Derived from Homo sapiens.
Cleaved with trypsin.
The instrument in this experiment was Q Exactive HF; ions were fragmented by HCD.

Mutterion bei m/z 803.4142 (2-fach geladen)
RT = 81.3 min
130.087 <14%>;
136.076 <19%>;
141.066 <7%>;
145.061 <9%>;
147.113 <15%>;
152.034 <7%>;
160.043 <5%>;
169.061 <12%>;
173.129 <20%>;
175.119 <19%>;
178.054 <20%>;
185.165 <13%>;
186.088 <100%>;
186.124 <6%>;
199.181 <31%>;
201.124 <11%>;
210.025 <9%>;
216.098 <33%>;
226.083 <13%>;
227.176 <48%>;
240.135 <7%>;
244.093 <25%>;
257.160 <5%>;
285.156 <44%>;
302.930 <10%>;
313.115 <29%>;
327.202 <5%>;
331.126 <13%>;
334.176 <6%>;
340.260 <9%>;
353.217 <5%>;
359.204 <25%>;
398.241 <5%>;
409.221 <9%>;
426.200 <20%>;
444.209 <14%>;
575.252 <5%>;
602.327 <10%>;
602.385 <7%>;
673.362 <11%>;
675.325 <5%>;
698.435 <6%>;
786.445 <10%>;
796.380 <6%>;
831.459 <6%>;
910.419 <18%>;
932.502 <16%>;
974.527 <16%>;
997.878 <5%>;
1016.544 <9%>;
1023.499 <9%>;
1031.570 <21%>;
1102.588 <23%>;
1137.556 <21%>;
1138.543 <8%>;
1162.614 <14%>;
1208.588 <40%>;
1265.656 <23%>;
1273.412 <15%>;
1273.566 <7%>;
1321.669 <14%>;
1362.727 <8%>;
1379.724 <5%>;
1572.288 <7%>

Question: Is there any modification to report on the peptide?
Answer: The answer is yes: carbamidomethylation on C10.

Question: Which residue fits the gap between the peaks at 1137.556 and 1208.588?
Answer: Delta = 71.032; match: alanine (A) (residue mass 71.037).

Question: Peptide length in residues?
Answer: It has 14 residues.

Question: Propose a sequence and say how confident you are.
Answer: ANVIANINNC[Carbamidomethyl]LSFR, 99%

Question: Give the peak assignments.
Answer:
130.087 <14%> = none;
136.076 <19%> = none;
141.066 <7%> = none;
145.061 <9%> = none;
147.113 <15%> = none;
152.034 <7%> = none;
160.043 <5%> = none;
169.061 <12%> = b2-17;
173.129 <20%> = none;
175.119 <19%> = y1;
178.054 <20%> = none;
185.165 <13%> = none;
186.088 <100%> = b2;
186.124 <6%> = none;
199.181 <31%> = none;
201.124 <11%> = none;
210.025 <9%> = none;
216.098 <33%> = none;
226.083 <13%> = none;
227.176 <48%> = none;
240.135 <7%> = none;
244.093 <25%> = none;
257.160 <5%> = a3;
285.156 <44%> = b3;
302.930 <10%> = none;
313.115 <29%> = none;
327.202 <5%> = int NVI;
331.126 <13%> = none;
334.176 <6%> = none;
340.260 <9%> = none;
353.217 <5%> = none;
359.204 <25%> = none;
398.241 <5%> = b4;
409.221 <9%> = y3;
426.200 <20%> = none;
444.209 <14%> = none;
575.252 <5%> = none;
602.327 <10%> = none;
602.385 <7%> = none;
673.362 <11%> = none;
675.325 <5%> = none;
698.435 <6%> = none;
786.445 <10%> = none;
796.380 <6%> = y6;
831.459 <6%> = none;
910.419 <18%> = y7;
932.502 <16%> = none;
974.527 <16%> = none;
997.878 <5%> = none;
1016.544 <9%> = none;
1023.499 <9%> = y8;
1031.570 <21%> = none;
1102.588 <23%> = none;
1137.556 <21%> = y9;
1138.543 <8%> = none;
1162.614 <14%> = none;
1208.588 <40%> = y10;
1265.656 <23%> = none;
1273.412 <15%> = none;
1273.566 <7%> = none;
1321.669 <14%> = y11;
1362.727 <8%> = none;
1379.724 <5%> = none;
1572.288 <7%> = none

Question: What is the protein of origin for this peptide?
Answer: Tumor necrosis factor alpha-induced protein 2 (TNFAIP2, Q03169), residues 420 to 433.

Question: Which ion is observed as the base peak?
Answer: At m/z 186.088: b2, corresponding to the first 2 residues (AN), charge 1+.